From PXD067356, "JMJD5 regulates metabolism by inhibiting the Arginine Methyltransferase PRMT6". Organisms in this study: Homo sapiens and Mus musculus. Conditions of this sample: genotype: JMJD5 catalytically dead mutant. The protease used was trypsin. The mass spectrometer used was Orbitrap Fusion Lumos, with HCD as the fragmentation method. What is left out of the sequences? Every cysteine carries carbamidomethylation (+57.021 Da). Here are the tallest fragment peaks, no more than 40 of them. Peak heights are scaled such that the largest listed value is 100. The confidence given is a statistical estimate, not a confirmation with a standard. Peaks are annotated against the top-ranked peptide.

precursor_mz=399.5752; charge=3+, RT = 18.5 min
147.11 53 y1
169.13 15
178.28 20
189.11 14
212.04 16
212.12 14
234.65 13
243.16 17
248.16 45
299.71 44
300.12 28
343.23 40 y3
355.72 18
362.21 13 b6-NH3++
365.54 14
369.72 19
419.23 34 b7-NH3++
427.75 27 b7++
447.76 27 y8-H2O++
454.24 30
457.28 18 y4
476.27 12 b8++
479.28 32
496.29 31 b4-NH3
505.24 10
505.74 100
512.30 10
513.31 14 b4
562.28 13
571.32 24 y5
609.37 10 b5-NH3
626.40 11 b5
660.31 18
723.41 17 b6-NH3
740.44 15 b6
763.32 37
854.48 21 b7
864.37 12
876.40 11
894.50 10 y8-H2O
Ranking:
1. KREVLNNPVK | 0.99
Chemical formula: C52H93N17O15
Calculated mass: 1195.7037 Da
Precursor error: +0.1 ppm
Intensity explained: 41%
Bonds covered: 6 of 9
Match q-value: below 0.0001
Observed mass: 1195.704 Da
Residues the ladder does not order: K1-V4